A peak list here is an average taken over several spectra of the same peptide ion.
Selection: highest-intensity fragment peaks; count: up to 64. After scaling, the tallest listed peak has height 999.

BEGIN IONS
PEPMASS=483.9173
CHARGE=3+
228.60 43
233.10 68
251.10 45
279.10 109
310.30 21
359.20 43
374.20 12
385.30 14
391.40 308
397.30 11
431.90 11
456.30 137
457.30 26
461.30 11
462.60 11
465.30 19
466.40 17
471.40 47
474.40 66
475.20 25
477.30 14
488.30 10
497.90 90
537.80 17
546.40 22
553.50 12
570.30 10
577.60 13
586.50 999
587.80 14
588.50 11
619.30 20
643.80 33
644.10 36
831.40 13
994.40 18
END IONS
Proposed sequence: YDPVLDKYPPSR (0.99)
Chemical formula: C67H100N16O20
Species: Schizosaccharomyces pombe
Peaks accounted for:
m/z 228.60: y4 2+
m/z 251.10: a2
m/z 279.10: b2
m/z 310.30: y5 2+
m/z 359.20: y3
m/z 391.40: y10 3+
m/z 456.30: y4
m/z 457.30: y4 M+1
m/z 497.90: b8 2+
m/z 546.40: b9 2+
m/z 586.50: y10 2+
m/z 619.30: y5
m/z 644.10: y11 2+
m/z 831.40: b7

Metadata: The sample comes from Schizosaccharomyces pombe. Fragmented using CID. Fragment tolerance: 0.5 m/z.